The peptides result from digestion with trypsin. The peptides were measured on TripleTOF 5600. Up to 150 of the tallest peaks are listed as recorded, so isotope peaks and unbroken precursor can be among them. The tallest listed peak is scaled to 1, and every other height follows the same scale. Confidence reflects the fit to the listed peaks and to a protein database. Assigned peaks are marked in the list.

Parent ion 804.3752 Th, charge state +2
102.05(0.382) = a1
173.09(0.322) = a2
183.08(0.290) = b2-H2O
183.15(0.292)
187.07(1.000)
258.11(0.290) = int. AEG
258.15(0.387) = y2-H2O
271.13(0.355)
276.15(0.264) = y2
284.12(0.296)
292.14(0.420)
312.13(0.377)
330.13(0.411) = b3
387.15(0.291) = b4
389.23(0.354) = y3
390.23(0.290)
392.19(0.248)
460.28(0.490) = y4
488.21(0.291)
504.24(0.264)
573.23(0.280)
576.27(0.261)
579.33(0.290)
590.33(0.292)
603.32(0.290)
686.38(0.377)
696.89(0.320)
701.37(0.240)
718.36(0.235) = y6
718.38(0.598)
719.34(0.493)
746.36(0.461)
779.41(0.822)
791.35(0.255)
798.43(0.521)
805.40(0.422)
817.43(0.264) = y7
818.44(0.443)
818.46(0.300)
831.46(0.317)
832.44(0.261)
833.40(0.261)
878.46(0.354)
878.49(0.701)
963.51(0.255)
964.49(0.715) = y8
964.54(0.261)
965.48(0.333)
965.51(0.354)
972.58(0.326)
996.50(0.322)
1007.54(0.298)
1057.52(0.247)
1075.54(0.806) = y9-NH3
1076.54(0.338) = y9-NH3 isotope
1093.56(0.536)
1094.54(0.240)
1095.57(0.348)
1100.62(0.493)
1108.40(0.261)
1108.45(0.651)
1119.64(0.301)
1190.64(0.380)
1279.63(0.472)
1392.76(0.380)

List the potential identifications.
EAEGEQFVEEALEK [99%]

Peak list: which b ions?
b3 and b4.

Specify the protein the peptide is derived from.
Interferon-induced protein with tetratricopeptide repeats 3 (IFIT3, O14879), residues 223 to 236.